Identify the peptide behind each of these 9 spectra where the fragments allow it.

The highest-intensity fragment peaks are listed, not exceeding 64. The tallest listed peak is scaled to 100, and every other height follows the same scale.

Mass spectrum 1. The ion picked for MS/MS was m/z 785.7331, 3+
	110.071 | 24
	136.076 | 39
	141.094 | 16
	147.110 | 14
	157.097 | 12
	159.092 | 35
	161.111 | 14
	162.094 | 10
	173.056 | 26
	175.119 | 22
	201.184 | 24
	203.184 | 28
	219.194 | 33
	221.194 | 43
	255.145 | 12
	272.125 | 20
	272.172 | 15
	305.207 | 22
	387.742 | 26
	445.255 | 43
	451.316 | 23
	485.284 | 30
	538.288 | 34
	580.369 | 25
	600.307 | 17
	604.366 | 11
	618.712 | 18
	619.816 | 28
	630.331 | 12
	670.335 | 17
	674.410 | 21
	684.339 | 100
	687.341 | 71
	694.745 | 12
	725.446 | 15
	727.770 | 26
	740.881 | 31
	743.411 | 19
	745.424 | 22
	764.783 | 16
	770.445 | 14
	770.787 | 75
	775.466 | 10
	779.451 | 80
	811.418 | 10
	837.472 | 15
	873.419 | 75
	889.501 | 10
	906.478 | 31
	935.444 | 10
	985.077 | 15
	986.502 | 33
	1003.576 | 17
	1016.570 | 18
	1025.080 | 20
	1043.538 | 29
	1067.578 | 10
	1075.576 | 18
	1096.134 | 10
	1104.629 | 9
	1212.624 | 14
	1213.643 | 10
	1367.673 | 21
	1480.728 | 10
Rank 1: [iTRAQ8plex]-VRVDDGEYELWSDNVPR picked at isotope +2
Posterior probability: 0.99
Assignments: {"Y immonium": 136.076, "W immonium": 159.092, "int. DG": 173.056, "y1": 175.119, "y2-NH3": 255.145, "y2": 272.172, "b4^2": 387.742, "b5^2": 445.255, "y4": 485.284, "b7^2": 538.288, "y5": 600.307, "b8^2": 619.816, "b9^2": 684.339, "y6": 687.341, "b10^2": 740.881, "y7": 873.419, "b5": 889.501, "y8": 986.502, "b7": 1075.576, "b9": 1367.673}

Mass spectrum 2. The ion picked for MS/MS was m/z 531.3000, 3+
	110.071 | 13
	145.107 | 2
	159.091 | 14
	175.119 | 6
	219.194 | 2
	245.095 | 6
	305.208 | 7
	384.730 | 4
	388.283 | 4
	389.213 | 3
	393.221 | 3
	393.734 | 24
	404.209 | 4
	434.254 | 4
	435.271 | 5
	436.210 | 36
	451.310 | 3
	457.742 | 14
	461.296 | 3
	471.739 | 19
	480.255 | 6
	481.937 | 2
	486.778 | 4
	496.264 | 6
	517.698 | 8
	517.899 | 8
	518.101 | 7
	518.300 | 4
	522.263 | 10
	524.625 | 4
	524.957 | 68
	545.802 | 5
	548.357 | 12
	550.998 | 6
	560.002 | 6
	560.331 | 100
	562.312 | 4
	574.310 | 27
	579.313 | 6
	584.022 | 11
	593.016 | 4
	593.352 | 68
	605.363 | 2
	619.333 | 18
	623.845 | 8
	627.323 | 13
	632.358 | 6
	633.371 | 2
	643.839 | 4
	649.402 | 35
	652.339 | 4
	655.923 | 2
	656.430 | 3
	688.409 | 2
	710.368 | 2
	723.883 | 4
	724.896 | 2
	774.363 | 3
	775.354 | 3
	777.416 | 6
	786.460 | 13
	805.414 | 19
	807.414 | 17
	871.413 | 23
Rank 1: [iTRAQ8plex]-EGAGWHTLFLR picked at isotope +1
Posterior probability: 0.99
Assignments: {"H immonium": 110.071, "W immonium": 159.091, "y1": 175.119, "y6-H2O^2": 384.730, "y6^2": 393.734, "b1": 434.254, "y3": 435.271, "b6^2": 471.739, "y7^2": 486.778, "b7^2": 522.263, "precursor-H2O^3": 524.957, "y4": 548.357, "b3": 562.312, "y10^2": 579.313, "b4": 619.333, "y5": 649.402, "b9^2": 652.339, "a5": 777.416, "y6": 786.460, "b5": 805.414}

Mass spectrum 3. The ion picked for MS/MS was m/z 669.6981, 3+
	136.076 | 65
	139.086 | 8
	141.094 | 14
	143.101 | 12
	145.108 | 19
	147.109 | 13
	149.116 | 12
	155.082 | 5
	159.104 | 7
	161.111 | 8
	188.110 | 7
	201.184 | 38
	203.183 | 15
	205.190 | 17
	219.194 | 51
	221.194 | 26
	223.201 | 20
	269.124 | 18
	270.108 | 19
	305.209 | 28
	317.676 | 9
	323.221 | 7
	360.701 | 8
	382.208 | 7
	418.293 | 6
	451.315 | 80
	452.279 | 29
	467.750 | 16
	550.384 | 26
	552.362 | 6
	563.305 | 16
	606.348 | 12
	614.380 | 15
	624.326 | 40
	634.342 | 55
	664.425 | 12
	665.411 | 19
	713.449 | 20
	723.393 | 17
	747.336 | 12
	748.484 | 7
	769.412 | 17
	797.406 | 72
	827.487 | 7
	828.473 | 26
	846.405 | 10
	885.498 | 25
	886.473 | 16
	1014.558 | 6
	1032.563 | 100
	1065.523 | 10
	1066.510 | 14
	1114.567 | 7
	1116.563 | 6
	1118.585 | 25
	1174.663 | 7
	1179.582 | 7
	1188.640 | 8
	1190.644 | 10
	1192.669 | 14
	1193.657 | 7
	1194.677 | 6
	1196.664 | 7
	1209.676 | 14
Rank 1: [iTRAQ8plex]-SGNAYPGN[Deamidated]LYNVK[iTRAQ8plex] picked at isotope +1
Posterior probability: 0.70
Other candidates: [iTRAQ8plex]-SGNAYPGNLYN[Deamidated]VK[iTRAQ8plex] picked at isotope +1, 0.20
Assignments (best match): {"Y immonium": 136.076, "int. PGN[Deamidated]": 270.108, "intact tag": 305.209, "y1": 451.315, "y2": 550.384, "b3": 563.305, "a4": 606.348, "b4": 634.342, "y3": 664.425, "a5": 769.412, "b5": 797.406, "y4": 827.487, "b8": 1066.510, "b9": 1179.582, "y8": 1209.676}

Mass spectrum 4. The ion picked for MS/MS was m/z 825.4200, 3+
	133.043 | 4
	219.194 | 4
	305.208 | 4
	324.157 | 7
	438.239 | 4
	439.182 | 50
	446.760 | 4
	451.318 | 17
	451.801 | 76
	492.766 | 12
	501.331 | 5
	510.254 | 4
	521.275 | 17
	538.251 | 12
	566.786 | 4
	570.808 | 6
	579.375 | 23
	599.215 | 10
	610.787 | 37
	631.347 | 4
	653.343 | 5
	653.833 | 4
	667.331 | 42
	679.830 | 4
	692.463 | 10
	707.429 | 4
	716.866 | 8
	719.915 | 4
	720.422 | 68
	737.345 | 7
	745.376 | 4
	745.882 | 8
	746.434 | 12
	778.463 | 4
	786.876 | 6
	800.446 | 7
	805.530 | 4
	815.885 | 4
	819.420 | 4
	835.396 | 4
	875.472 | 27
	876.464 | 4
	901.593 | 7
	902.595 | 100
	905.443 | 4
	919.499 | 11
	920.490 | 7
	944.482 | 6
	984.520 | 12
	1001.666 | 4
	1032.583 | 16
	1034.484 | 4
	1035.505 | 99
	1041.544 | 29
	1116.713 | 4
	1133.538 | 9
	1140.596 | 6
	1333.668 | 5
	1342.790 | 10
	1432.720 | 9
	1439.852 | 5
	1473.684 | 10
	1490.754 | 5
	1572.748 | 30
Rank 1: [iTRAQ8plex]-EHDLYEELVGPQGAQQSLR picked at isotope +1
Posterior probability: 0.35
Assignments: {"y9^2": 492.766, "y10^2": 521.275, "y11^2": 570.808, "b7^2": 610.787, "y5": 631.347, "b8^2": 667.331, "b9^2": 716.866, "b10^2": 745.376, "b10^2 iso1": 745.882, "precursor-NH3^3": 819.420, "b5-H2O": 944.482, "y9": 984.520, "y10": 1041.544, "y11": 1140.596, "b8": 1333.668, "b9": 1432.720}

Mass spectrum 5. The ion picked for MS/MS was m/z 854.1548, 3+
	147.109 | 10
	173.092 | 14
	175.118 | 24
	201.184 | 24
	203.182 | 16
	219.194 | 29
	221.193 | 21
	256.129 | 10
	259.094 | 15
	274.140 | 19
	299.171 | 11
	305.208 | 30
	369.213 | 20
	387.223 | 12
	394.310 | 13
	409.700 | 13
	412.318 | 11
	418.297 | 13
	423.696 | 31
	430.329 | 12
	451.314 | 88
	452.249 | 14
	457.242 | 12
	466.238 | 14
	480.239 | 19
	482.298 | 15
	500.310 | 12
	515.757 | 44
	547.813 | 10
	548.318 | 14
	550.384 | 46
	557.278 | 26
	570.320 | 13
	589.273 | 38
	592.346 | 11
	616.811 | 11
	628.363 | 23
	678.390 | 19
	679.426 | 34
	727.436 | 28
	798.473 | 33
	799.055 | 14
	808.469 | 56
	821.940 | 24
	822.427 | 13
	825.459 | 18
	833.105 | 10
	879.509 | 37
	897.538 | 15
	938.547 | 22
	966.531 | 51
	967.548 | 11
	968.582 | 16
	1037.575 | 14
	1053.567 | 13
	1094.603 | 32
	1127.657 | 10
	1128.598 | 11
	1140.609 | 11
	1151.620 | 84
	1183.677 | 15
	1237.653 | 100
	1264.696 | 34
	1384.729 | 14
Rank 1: TATLLQVAVASGAIIGGASAEEVK[iTRAQ8plex]
Posterior probability: 0.99
Assignments: {"b2": 173.092, "b3-H2O": 256.129, "int. EE": 259.094, "b3": 274.140, "int. QVA": 299.171, "b4-H2O": 369.213, "b4": 387.223, "y1": 451.314, "b5-H2O": 482.298, "b5": 500.310, "y8^2": 547.813, "y2": 550.384, "b6": 628.363, "y3": 679.426, "b7": 727.436, "b8": 798.473, "y4": 808.469, "y5": 879.509, "b9": 897.538, "y6": 966.531, "b10": 968.582, "y7": 1037.575, "y8": 1094.603, "y9": 1151.620, "b13": 1183.677, "y10": 1264.696}

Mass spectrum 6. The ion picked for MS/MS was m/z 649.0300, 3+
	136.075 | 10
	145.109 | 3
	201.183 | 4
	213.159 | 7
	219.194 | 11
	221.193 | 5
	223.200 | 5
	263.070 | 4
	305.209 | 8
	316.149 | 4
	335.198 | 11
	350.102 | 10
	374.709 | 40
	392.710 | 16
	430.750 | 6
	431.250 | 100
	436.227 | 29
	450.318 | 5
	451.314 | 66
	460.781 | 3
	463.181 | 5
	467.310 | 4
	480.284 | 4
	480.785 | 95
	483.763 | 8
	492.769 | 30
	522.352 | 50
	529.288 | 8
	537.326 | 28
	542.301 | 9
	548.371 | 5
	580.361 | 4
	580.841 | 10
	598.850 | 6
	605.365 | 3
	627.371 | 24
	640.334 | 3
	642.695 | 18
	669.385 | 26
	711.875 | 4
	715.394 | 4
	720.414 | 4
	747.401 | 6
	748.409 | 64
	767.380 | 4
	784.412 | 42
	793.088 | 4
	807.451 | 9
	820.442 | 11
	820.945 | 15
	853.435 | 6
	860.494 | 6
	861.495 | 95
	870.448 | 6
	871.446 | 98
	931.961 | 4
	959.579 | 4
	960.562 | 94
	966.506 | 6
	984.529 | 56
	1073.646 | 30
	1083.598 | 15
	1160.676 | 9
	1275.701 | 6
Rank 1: [iTRAQ8plex]-SGAEVLVLSDM[Oxidation]AK[iTRAQ8plex] picked at isotope +1
Posterior probability: 0.99
Assignments: {"int. VL": 213.159, "int. DM[Oxidation]": 263.070, "intact tag": 305.209, "int. LSD": 316.149, "y3^2": 335.198, "int. SDM[Oxidation]": 350.102, "y4^2": 392.710, "b2-H2O": 431.250, "y5^2": 436.227, "y1": 451.314, "int. LSDM[Oxidation]": 463.181, "y6-H2O^2": 483.763, "y6^2": 492.769, "y2": 522.352, "y7^2": 542.301, "y8^2": 598.850, "precursor-CH4SO^3": 627.371, "precursor-H2O^3": 642.695, "y3": 669.385, "a5": 720.414, "b5": 748.409, "y4-NH3": 767.380, "y4": 784.412, "y5-CH4SO": 807.451, "y5-H2O": 853.435, "b6": 861.495, "y5": 871.446, "b7": 960.562, "y6": 984.529, "b8": 1073.646, "y7": 1083.598, "b9": 1160.676, "b10": 1275.701}

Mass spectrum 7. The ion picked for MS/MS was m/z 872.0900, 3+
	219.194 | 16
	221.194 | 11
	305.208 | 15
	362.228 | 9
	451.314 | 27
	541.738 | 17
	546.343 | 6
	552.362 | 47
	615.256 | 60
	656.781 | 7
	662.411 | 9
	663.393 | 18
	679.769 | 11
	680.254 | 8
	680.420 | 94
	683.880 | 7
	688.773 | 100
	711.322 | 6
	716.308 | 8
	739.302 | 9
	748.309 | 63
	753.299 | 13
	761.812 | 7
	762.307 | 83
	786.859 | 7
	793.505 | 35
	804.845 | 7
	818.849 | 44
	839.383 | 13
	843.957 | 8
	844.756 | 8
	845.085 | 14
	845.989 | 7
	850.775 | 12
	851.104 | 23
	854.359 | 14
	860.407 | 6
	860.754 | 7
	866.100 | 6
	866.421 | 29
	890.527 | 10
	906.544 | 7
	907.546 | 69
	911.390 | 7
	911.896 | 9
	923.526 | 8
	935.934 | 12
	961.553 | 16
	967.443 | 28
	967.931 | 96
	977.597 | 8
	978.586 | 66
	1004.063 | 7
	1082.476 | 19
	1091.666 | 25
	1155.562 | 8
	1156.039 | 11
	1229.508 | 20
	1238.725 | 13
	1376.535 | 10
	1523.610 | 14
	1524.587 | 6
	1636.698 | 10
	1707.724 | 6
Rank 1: [iTRAQ8plex]-GSM[Oxidation]DQQDMM[Dioxidation]FLANIQTK[iTRAQ8plex]
Posterior probability: 0.45
Other candidates: [iTRAQ8plex]-GSM[Oxidation]DQQDM[Dioxidation]MFLANIQTK[iTRAQ8plex], 0.40
Same sequence; the site is what is uncertain.
Assignments (best match): {"b1": 362.228, "y1": 451.314, "y7^2": 546.343, "y2": 552.362, "y3-H2O": 662.411, "y3-NH3": 663.393, "y3": 680.420, "b4": 711.322, "y4": 793.505, "b5": 839.383, "precursor-H2O^3": 866.100, "precursor-NH3^3": 866.421, "y5-NH3": 890.527, "y5": 907.546, "y6-NH3": 961.553, "b6": 967.443, "y6": 978.586, "b7": 1082.476, "y7": 1091.666, "y8": 1238.725, "b9": 1376.535, "b10": 1523.610, "b11": 1636.698, "b12": 1707.724}

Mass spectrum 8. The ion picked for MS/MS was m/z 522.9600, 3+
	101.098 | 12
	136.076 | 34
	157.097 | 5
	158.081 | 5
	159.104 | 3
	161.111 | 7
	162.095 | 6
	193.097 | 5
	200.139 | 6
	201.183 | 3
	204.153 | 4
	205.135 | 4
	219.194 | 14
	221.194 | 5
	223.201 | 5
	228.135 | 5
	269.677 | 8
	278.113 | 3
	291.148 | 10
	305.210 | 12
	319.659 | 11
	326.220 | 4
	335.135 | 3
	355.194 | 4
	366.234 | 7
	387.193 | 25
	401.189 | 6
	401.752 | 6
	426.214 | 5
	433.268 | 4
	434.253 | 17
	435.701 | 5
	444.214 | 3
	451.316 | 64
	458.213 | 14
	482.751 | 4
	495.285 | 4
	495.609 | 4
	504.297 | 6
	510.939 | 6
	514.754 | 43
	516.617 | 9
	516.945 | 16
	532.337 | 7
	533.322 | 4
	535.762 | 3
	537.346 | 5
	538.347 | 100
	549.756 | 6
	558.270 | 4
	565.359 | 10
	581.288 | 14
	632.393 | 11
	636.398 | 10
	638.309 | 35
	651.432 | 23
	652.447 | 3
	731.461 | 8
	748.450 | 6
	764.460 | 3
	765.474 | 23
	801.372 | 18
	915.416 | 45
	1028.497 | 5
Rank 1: [iTRAQ8plex]-EM[Oxidation]GYNISK[iTRAQ8plex] picked at isotope +1
Posterior probability: 0.99
Assignments: {"Y immonium": 136.076, "int. NI-CO": 200.139, "int. NI": 228.135, "y2^2": 269.677, "int. YN": 278.113, "intact tag": 305.210, "y3^2": 326.220, "int. GYN": 335.135, "b1": 434.253, "y1": 451.316, "precursor-H2O^3": 516.617, "precursor-NH3^3": 516.945, "y2": 538.347, "b2": 581.288, "b3": 638.309, "y3": 651.432, "y4-NH3": 748.450, "y4": 765.474, "b4": 801.372, "b5": 915.416, "b6": 1028.497}

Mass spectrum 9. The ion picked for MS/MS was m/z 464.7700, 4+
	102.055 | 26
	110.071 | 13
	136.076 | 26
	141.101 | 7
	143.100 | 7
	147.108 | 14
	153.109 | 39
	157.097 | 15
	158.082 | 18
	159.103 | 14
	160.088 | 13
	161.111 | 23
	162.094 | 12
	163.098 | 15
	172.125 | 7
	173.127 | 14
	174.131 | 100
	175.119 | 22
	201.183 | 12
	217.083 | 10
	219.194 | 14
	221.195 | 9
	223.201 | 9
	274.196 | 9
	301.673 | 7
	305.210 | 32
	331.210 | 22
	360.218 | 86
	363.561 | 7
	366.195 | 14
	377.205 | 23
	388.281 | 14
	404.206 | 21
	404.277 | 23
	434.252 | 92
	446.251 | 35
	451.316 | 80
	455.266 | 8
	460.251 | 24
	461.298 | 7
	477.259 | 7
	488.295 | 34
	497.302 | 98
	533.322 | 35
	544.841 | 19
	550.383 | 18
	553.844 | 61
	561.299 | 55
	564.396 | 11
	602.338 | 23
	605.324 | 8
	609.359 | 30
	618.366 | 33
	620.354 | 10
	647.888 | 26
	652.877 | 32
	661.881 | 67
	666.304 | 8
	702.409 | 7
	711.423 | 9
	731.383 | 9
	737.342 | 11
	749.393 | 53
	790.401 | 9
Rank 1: [iTRAQ8plex]-EVSELK[iTRAQ8plex]TEVGR picked at isotope +1
Posterior probability: 0.99
Assignments: {"E immonium": 102.055, "int. VG": 157.097, "y1": 175.119, "int. SE": 217.083, "intact tag": 305.210, "y3": 331.210, "b1": 434.252, "y4": 460.251, "y6-H2O^2": 488.295, "y6^2": 497.302, "b2": 533.322, "y7-H2O^2": 544.841, "y7^2": 553.844, "y5": 561.299, "b3-H2O": 602.338, "y8-H2O^2": 609.359, "y8^2": 618.366, "b3": 620.354, "b6^2": 647.888, "y9-H2O^2": 652.877, "y9^2": 661.881, "y10-H2O^2": 702.409, "y10^2": 711.423, "b4-H2O": 731.383, "b4": 749.393}

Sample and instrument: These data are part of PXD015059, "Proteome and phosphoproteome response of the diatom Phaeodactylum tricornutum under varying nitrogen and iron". Biological source: Phaeodactylum tricornutum. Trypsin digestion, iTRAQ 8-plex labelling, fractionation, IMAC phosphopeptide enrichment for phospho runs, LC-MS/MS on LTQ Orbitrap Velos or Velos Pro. Enzymatic digestion was performed using trypsin. The peptides were measured on LTQ Orbitrap Velos.